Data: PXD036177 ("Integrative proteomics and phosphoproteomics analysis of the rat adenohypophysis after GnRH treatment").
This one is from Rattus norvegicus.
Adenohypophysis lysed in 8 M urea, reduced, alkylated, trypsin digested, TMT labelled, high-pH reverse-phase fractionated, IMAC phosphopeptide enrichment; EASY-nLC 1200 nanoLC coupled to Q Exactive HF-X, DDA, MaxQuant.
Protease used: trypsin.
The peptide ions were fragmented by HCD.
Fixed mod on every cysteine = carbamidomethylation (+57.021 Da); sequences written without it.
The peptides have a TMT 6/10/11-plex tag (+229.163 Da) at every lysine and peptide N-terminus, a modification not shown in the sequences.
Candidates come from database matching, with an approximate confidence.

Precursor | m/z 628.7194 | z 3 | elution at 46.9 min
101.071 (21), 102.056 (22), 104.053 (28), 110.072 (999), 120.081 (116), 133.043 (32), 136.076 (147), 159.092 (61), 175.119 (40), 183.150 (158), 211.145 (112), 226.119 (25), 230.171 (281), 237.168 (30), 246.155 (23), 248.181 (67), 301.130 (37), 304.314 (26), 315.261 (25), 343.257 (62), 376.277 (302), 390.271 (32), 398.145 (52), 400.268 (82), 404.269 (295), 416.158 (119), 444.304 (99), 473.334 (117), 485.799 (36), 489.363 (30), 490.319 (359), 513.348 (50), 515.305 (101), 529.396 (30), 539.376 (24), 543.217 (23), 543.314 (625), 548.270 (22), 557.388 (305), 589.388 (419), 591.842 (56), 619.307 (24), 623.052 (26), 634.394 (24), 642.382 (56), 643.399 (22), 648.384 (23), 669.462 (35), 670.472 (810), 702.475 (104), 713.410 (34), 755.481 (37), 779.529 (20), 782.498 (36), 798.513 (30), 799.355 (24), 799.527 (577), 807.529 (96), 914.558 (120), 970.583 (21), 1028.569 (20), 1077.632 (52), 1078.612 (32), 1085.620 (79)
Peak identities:
m/z 376.277: y1 +K
m/z 490.319: y2 +N
m/z 589.388: y3 +V
m/z 702.475: y4 +I
m/z 799.527: y5 +P
m/z 400.268: y5^2
m/z 914.558: y6 +D
m/z 343.257: b1 +L
m/z 444.304: b2 +T
m/z 557.388: b3 +L
m/z 670.472: b4 +L
m/z 807.529: b5 +H
m/z 404.269: b5^2
m/z 485.799: b6^2 +Y
m/z 1085.620: b7 +D
m/z 543.314: b7^2
m/z 591.842: b8^2 +P
m/z 648.384: b9^2 +I
m/z 782.498: y5-17
m/z 539.376: b3-18
m/z 315.261: a1
m/z 529.396: a3
m/z 183.150: internal PI-28
m/z 211.145: internal PI
m/z 301.130: internal HY
m/z 416.158: internal HYD
m/z 110.072: H immonium
m/z 136.076: Y immonium
m/z 230.171: cleaved tag
Candidate peptides:
1. LTLLHYDPIVNK 99%
Mods: only the fixed ones
Molecular formula: C83[13C]8H148N18[15N]2O22
Precursor mass error: +4.1 ppm
Bonds covered: 11 of 11
Observed mass: 1883.136 Da
Order not shown by the fragments: none